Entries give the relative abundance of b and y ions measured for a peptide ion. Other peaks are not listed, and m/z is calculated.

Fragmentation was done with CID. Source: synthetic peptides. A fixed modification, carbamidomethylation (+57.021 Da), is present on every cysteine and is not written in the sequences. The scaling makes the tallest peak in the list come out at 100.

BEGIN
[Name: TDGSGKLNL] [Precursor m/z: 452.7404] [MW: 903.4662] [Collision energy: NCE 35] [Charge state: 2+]
#, mz, rel_int, Annotation
1, 132.102, 3, y1
2, 217.082, 49, b2
3, 246.145, 5, y2
4, 274.103, 6, b3
5, 316.192, 2, y6²⁺
6, 330.172, 2, b7²⁺
7, 344.703, 2, y7²⁺
8, 359.229, 4, y3
9, 361.135, 11, b4
10, 387.193, 15, b8²⁺
11, 402.217, 1, y8²⁺
12, 418.157, 2, b5
13, 487.324, 2, y4
14, 544.345, 32, y5
15, 546.252, 4, b6
16, 631.377, 11, y6
17, 659.336, 8, b7
18, 688.399, 100, y7
19, 773.379, 14, b8
20, 803.426, 4, y8
END

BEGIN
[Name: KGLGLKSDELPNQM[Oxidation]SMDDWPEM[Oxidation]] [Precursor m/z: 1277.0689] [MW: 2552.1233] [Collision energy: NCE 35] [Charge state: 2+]
#, mz, rel_int, Annotation
1, 392.149, 10, y3
2, 469.313, 1, b5
3, 578.228, 20, y4
4, 597.408, 3, b6
5, 693.255, 2, y5
6, 799.467, 10, b8
7, 808.282, 1, y6
8, 928.510, 9, b9
9, 930.945, 4, b17²⁺
10, 988.459, 5, b18²⁺
11, 1026.354, 3, y8
12, 1041.594, 48, b10
13, 1042.916, 11, y17²⁺
14, 1081.498, 18, b19²⁺
15, 1099.458, 2, y18²⁺
16, 1127.969, 5, y19²⁺
17, 1130.025, 2, b20²⁺
18, 1138.647, 2, b11
19, 1173.390, 2, y9
20, 1184.511, 2, y20²⁺
21, 1194.546, 18, b21²⁺
22, 1213.021, 100, y21²⁺
23, 1252.690, 5, b12
24, 1380.748, 6, b13
25, 1512.544, 23, y12
26, 1527.784, 3, b14
27, 1614.816, 1, b15
28, 1625.628, 4, y13
29, 1745.856, 3, b16
30, 1754.671, 3, y14
31, 1860.883, 9, b17
32, 1956.730, 1, y16
33, 1975.910, 27, b18
END

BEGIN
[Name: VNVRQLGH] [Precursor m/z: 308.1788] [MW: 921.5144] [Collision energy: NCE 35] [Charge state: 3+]
#, mz, rel_int, Annotation
1, 156.077, 5, y1
2, 213.098, 3, y2
3, 214.119, 14, b2
4, 235.148, 3, b4²⁺
5, 299.177, 2, b5²⁺
6, 326.182, 8, y3
7, 355.209, 64, y6²⁺
8, 355.719, 19, b6²⁺
9, 384.230, 2, b7²⁺
10, 412.230, 100, y7²⁺
END

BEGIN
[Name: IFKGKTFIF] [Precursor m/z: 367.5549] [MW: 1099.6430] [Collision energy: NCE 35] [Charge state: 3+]
#, mz, rel_int, Annotation
1, 166.086, 53, y1
2, 261.160, 10, b2
3, 279.170, 1, y2
4, 411.747, 2, b7²⁺
5, 420.753, 5, y7²⁺
6, 468.289, 100, b8²⁺
7, 494.287, 21, y8²⁺
8, 675.419, 19, b6
9, 822.487, 8, b7
END

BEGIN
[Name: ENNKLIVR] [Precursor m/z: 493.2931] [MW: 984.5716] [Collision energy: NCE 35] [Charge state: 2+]
#, mz, rel_int, Annotation
1, 175.119, 40, y1
2, 274.187, 40, y2
3, 371.750, 20, y6²⁺
4, 387.271, 100, y3
5, 428.772, 40, y7²⁺
6, 500.355, 100, y4
7, 628.450, 20, y5
END

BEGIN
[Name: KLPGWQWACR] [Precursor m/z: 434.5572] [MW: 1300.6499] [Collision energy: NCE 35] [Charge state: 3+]
#, mz, rel_int, Annotation
1, 175.119, 1, y1
2, 203.597, 2, y3²⁺
3, 242.186, 27, b2
4, 291.674, 14, b5²⁺
5, 296.637, 25, y4²⁺
6, 335.150, 11, y2
7, 339.239, 2, b3
8, 355.703, 100, b6²⁺
9, 360.666, 15, y5²⁺
10, 396.261, 3, b4
11, 406.187, 38, y3
12, 448.742, 43, b7²⁺
13, 482.216, 3, y7²⁺
14, 484.261, 17, b8²⁺
15, 530.743, 98, y8²⁺
16, 564.276, 3, b9²⁺
17, 582.340, 15, b5
18, 587.285, 2, y9²⁺
19, 592.266, 76, y4
20, 710.398, 12, b6
21, 720.325, 2, y5
22, 896.478, 1, b7
END

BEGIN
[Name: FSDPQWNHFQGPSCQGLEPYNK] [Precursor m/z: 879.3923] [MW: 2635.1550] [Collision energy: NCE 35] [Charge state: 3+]
#, mz, rel_int, Annotation
1, 261.156, 3, y2
2, 350.135, 8, b3
3, 424.219, 3, y3
4, 474.743, 2, y8²⁺
5, 521.272, 77, y4
6, 554.758, 3, y9²⁺
7, 575.246, 4, b5
8, 580.251, 2, b9²⁺
9, 598.274, 2, y10²⁺
10, 644.281, 9, b10²⁺
11, 646.801, 16, y11²⁺
12, 650.314, 20, y5
13, 672.791, 4, b11²⁺
14, 675.311, 36, y12²⁺
15, 721.318, 3, b12²⁺
16, 739.341, 10, y13²⁺
17, 761.325, 11, b6
18, 763.398, 58, y6
19, 764.834, 9, b13²⁺
20, 812.875, 12, y14²⁺
21, 820.420, 31, y7
22, 844.849, 10, b14²⁺
23, 908.878, 13, b15²⁺
24, 937.389, 6, b16²⁺
25, 938.426, 33, y16²⁺
26, 948.479, 9, y8
27, 993.931, 17, b17²⁺
28, 1012.427, 6, b8
29, 1031.465, 22, y17²⁺
30, 1058.453, 61, b18²⁺
31, 1095.495, 4, y18²⁺
32, 1106.979, 2, b19²⁺
33, 1108.509, 8, y9
34, 1144.021, 100, y19²⁺
35, 1159.496, 9, b9
36, 1188.511, 8, b20²⁺
37, 1195.541, 5, y10
38, 1201.535, 27, y20²⁺
39, 1245.532, 8, b21²⁺
40, 1287.554, 20, b10
41, 1292.594, 6, y11
42, 1344.576, 9, b11
43, 1349.615, 15, y12
END

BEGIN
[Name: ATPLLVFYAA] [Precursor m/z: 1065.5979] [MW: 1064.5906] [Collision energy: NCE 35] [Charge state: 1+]
#, mz, rel_int, Annotation
1, 496.313, 3, b5
2, 570.292, 4, y5
3, 595.381, 13, b6
4, 683.376, 2, y6
5, 742.450, 18, b7
6, 893.513, 14, y8
7, 905.513, 69, b8
8, 976.550, 100, b9
END

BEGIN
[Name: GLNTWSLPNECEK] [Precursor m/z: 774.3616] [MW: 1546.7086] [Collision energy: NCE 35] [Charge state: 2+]
#, mz, rel_int, Annotation
1, 386.203, 6, b4
2, 436.186, 9, y3
3, 565.229, 5, y4
4, 572.283, 17, b5
5, 581.763, 2, y9²⁺
6, 632.287, 1, y10²⁺
7, 659.315, 12, b6
8, 679.272, 6, y5
9, 689.309, 13, y11²⁺
10, 745.851, 2, y12²⁺
11, 869.452, 2, b8
12, 889.408, 33, y7
13, 976.440, 100, y8
14, 983.495, 1, b9
15, 1112.537, 4, b10
16, 1162.520, 24, y9
17, 1263.567, 5, y10
18, 1272.568, 2, b11
19, 1401.610, 4, b12
END

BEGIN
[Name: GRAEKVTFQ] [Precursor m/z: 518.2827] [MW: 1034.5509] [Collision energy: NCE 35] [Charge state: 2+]
#, mz, rel_int, Annotation
1, 147.076, 8, y1
2, 285.167, 8, b3
3, 294.145, 54, y2
4, 371.714, 15, b7²⁺
5, 376.203, 8, y6²⁺
6, 395.193, 31, y3
7, 414.210, 31, b4
8, 445.248, 100, b8²⁺
9, 489.772, 23, y8²⁺
10, 494.261, 23, y4
11, 542.305, 31, b5
12, 622.356, 8, y5
13, 641.373, 77, b6
14, 742.421, 46, b7
15, 822.436, 15, y7
16, 889.489, 77, b8
END

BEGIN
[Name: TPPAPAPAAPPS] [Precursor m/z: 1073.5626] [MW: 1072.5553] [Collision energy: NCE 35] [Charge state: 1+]
#, mz, rel_int, Annotation
1, 371.193, 1, y4
2, 535.287, 4, b6
3, 539.282, 13, y6
4, 610.320, 1, y7
5, 632.340, 1, b7
6, 703.377, 9, b8
7, 707.372, 9, y8
8, 774.414, 100, b9
9, 778.409, 3, y9
10, 871.467, 5, b10
11, 875.462, 19, y10
12, 968.520, 2, b11
13, 972.515, 8, y11
END

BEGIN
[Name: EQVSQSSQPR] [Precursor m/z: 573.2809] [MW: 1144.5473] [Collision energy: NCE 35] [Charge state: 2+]
#, mz, rel_int, Annotation
1, 175.119, 5, y1
2, 258.108, 9, b2
3, 272.172, 100, y2
4, 287.651, 1, y5²⁺
5, 351.680, 1, y6²⁺
6, 357.177, 4, b3
7, 395.196, 2, y7²⁺
8, 400.230, 19, y3
9, 444.209, 5, b4
10, 444.730, 23, y8²⁺
11, 487.262, 44, y4
12, 508.760, 13, y9²⁺
13, 659.299, 5, b6
14, 702.353, 14, y6
15, 746.332, 9, b7
16, 789.385, 26, y7
17, 874.390, 16, b8
18, 888.453, 24, y8
19, 971.443, 2, b9
20, 1016.512, 5, y9
END

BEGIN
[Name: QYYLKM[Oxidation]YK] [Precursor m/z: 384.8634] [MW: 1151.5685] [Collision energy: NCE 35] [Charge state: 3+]
#, mz, rel_int, Annotation
1, 293.157, 18, y4²⁺
2, 349.699, 16, y5²⁺
3, 431.231, 13, y6²⁺
4, 512.762, 3, y7²⁺
5, 568.277, 100, b4
END